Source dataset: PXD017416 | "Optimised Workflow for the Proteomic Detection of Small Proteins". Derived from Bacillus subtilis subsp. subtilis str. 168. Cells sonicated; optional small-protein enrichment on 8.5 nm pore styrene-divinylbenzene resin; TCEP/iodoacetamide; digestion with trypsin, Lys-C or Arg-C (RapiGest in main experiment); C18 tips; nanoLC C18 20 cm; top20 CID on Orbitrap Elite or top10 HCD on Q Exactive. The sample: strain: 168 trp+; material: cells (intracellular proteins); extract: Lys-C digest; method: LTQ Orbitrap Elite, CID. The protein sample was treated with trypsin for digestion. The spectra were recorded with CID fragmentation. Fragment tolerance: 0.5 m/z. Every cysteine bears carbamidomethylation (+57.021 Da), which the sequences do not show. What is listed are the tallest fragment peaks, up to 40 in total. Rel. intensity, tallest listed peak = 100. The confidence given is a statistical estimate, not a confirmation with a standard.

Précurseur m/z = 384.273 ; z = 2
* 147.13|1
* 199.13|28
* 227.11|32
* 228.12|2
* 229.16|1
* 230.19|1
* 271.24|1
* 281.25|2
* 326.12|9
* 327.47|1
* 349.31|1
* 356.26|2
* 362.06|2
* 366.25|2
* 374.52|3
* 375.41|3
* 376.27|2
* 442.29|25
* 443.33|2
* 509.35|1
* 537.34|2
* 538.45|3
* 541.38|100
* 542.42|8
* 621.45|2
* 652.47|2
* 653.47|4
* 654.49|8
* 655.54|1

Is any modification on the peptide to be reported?
None to report.

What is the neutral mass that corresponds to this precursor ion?
A neutral mass of 766.531 Da follows from (m/z − 1.00728) × 2.

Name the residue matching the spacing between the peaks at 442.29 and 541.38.
A difference of 99.09 is observed; it matches valine (V), residue mass 99.07.

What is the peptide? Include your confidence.
LLVPVVK, probability 98%

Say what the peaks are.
{"y5": 541.38, "b2": 227.11, "a2": 199.13, "y4": 442.29, "b3": 326.12, "y6": 654.49, "y5 isotope": 542.42, "b6": 621.45, "y4 isotope": 443.33, "y6 isotope": 655.54, "y1": 147.13}

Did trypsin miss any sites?
The peptide contains none.

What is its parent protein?
Dihydrolipoyllysine-residue acetyltransferase component of pyruvate dehydrogenase complex (pdhC, P21883), residues 316 to 322.